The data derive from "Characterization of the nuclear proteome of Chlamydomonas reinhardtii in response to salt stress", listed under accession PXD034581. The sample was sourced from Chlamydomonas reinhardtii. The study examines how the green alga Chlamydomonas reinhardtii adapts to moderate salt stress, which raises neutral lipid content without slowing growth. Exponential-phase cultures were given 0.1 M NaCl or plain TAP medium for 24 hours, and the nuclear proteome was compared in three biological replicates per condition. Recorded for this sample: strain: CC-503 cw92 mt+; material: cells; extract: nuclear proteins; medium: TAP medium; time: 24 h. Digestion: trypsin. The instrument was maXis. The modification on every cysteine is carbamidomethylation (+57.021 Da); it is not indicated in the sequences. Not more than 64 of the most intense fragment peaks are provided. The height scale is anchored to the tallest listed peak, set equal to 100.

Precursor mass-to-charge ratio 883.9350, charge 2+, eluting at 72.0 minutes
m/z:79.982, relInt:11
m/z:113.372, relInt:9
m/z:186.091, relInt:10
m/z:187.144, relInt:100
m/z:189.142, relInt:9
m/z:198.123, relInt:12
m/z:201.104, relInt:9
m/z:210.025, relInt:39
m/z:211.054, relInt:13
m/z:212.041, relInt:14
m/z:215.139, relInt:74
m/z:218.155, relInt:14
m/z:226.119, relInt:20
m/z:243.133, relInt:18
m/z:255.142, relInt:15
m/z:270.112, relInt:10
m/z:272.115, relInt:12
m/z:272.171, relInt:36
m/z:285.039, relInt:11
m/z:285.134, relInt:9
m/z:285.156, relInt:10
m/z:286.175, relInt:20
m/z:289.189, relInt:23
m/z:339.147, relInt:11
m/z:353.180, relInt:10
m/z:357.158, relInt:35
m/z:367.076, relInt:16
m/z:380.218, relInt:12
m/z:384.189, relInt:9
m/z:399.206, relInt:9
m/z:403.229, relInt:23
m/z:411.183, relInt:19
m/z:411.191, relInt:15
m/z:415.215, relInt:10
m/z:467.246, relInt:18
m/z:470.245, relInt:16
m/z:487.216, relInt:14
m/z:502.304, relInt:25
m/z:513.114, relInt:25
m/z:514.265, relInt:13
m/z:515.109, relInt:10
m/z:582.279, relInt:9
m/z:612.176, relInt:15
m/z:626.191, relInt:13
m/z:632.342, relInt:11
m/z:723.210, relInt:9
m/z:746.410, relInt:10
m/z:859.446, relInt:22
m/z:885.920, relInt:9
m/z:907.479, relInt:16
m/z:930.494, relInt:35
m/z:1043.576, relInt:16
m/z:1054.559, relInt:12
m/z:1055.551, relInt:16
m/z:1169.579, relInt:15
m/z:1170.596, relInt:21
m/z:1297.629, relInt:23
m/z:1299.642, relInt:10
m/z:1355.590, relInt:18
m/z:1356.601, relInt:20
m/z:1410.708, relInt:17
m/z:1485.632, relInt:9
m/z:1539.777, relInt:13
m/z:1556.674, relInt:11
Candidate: MPQLQDFQFFNVPR
ID confidence: 99%
Mods: none
Chemical formula: C82H119N21O21S
Calculated mass: 1765.8610 Da
Mass error: -3.1 ppm
Share of listed intensity explained: 19%
Backbone bonds with an ion: 7 of 13
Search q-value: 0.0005
Fragment ions:
y2 272.17
y5 632.34
y7 907.48
y8 1054.56
y9 1169.58
y10 1297.63
y11 1410.71
b3 357.16
b4 470.25
y2-NH3 255.14
b3-H2O 339.15
a2 201.10